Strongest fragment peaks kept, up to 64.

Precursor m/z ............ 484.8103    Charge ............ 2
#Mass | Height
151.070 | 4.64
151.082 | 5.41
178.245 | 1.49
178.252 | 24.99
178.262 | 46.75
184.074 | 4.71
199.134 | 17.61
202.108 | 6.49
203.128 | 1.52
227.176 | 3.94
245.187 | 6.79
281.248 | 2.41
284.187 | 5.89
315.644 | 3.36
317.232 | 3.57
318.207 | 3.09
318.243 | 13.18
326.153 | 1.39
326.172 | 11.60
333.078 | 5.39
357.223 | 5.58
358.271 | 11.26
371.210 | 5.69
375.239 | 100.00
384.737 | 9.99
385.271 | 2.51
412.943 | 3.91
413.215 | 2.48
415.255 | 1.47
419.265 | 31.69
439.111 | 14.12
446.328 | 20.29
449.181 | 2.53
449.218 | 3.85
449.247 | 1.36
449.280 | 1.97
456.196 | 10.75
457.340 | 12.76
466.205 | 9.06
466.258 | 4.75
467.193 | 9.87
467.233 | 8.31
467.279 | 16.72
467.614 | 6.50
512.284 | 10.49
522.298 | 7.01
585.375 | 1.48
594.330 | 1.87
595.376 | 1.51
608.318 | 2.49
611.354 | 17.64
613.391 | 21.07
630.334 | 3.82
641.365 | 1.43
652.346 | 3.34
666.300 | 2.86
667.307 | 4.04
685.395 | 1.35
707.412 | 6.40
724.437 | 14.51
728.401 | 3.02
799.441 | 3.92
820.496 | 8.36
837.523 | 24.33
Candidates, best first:
1. NLANVVLLL, 0.95
2. ANNIVVILL, 0.05
Theoretical neutral mass: 967.6066 Da
Precursor mass error: -0.6 ppm
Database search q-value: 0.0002
Source protein: Pre-mRNA-splicing factor ATP-dependent RNA helicase PRP16 (DHX38, Q92620)
Location: 890-898
Organism: Homo sapiens
Peak annotations (first sequence):
m/z 227.176: y2-H2O
m/z 245.187: y2
m/z 358.271: y3
m/z 413.215: b4
m/z 457.340: y4
m/z 512.284: b5
m/z 594.330: b6-NH3
m/z 611.354: b6
m/z 707.412: b7-NH3
m/z 724.437: b7
m/z 820.496: b8-NH3
m/z 837.523: b8

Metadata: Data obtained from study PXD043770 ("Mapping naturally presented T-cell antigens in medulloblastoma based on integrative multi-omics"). Sample: Homo sapiens. The sample: material: brain tumor tissue; clinical group: medulloblastoma; extract: HLA class I immunoprecipitation (W6/32). Note that the peptides were measured with no protease digestion. Fragmentation by CID; spectra measured on Orbitrap Fusion Lumos.